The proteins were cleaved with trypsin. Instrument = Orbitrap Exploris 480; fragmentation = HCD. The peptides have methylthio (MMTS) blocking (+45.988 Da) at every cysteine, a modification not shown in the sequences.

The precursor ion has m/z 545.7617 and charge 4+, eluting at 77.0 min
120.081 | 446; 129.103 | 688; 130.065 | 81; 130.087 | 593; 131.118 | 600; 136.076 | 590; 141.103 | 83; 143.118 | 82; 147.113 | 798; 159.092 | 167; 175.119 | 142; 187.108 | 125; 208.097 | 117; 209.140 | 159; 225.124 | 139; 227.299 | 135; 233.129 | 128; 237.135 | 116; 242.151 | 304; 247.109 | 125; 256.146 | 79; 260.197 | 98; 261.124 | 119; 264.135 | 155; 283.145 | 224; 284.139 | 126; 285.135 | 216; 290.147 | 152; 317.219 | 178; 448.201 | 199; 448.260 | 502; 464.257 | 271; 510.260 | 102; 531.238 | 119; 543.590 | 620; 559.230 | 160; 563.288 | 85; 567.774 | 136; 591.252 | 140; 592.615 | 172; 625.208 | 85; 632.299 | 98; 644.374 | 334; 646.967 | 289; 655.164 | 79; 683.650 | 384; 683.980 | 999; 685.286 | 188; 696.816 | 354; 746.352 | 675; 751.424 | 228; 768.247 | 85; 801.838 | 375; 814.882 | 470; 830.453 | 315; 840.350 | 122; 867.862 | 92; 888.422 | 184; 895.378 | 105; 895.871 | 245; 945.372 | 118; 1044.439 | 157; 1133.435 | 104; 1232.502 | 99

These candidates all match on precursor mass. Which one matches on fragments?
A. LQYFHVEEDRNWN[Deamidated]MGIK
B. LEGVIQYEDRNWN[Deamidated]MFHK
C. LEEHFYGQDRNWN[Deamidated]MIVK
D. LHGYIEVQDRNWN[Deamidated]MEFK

The peptide is LQYFHVEEDRNWN[Deamidated]MGIK (A). Number of matched b and y ions: 16 for A, 1 for B, 1 for C and 1 for D.

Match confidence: probable, 95%
Ion assignments: 120.081 = immonium F | 129.103 = y1-H2O | 130.087 = y1-NH3 | 136.076 = immonium Y | 147.113 = y1 | 159.092 = immonium W | 209.140 = int. HV-CO | 225.124 = b2-NH3 | 237.135 = int. HV | 242.151 = b2 | 260.197 = y2 | 285.135 = int. FH | 317.219 = y3 | 448.201 = int. YFH | 448.260 = y4 | 510.260 = y8^2+ | 543.590 = y13^3+ | 563.288 = y5 | 567.774 = y9^2+ | 592.615 = y14^3+ | 632.299 = y10^2+ | 646.967 = y15^3+ | 696.816 = y11^2+ | 746.352 = y12^2+ | 814.882 = y13^2+ | 888.422 = y14^2+